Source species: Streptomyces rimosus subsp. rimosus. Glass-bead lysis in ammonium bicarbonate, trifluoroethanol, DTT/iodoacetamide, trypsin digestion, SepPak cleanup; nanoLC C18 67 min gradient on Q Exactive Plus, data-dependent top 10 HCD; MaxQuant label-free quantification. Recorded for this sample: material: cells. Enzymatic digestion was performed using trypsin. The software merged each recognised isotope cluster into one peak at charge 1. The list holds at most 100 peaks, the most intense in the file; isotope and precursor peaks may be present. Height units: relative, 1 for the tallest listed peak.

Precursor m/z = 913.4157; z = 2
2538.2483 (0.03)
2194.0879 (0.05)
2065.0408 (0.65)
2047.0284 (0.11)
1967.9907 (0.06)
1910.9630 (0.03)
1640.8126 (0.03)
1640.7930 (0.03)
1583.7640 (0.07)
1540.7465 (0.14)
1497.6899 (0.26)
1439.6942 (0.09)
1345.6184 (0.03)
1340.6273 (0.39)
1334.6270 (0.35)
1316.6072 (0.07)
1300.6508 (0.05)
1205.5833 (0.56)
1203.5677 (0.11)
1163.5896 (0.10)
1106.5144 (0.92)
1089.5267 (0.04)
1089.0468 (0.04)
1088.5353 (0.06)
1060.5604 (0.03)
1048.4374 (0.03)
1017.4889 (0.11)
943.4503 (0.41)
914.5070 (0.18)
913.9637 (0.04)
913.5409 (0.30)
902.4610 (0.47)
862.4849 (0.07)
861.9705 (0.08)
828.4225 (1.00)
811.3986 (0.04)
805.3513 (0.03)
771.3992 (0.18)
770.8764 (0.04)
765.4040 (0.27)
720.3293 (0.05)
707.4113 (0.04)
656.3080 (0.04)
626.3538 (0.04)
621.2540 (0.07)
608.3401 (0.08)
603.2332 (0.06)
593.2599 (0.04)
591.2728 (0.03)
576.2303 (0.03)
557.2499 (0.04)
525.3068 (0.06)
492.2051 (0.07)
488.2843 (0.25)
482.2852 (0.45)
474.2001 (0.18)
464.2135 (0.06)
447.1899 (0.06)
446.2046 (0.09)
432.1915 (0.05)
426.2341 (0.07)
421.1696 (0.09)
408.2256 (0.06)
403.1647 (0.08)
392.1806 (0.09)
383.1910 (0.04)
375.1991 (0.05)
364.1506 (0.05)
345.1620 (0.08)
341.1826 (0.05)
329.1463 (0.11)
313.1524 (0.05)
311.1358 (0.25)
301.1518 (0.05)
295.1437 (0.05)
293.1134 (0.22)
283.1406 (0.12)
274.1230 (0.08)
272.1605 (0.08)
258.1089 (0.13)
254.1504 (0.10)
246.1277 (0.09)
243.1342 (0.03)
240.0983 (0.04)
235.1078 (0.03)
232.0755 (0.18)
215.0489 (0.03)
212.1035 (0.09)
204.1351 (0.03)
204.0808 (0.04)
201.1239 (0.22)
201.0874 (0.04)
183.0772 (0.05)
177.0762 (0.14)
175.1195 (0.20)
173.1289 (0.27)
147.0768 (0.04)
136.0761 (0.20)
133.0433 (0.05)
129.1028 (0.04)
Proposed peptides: {"EAGAYEVYDGPADLAER": "99%"}
Chemical formula: C79H116N20O30; Monoisotopic mass: 1824.8166 Da; Mass error: +0.1 ppm; Matched intensity: 47%; Backbone bonds with an ion: 12 of 16; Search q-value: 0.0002; Protein: Phosphoglycolate phosphatase (gph1, A0ABY3YVZ8); Precursor neutral mass: 1824.817 Da; Order taken from the database: E1-A2, P11-D13, A15-E16
Labelled peaks: y1 (175.12), y3 (375.20), y4 (488.28), y7 (771.40), y8 (828.42), y9 (943.45), y10 (1106.51), y11 (1205.58), y12 (1334.63), y13 (1497.69), b2 (201.09), b3 (258.11), b4 (329.15), b5 (492.21), b6 (621.25), y8-NH3 (811.40), y12-H2O (1316.61), b2-H2O (183.08), b3-H2O (240.10), b4-H2O (311.14), b5-H2O (474.20), a4 (301.15), a5 (464.21), a6 (593.26), internal AY (235.11), internal YE (293.11), internal AYE (364.15), internal YEV (392.18), internal GAYE (421.17), Y immonium (136.08)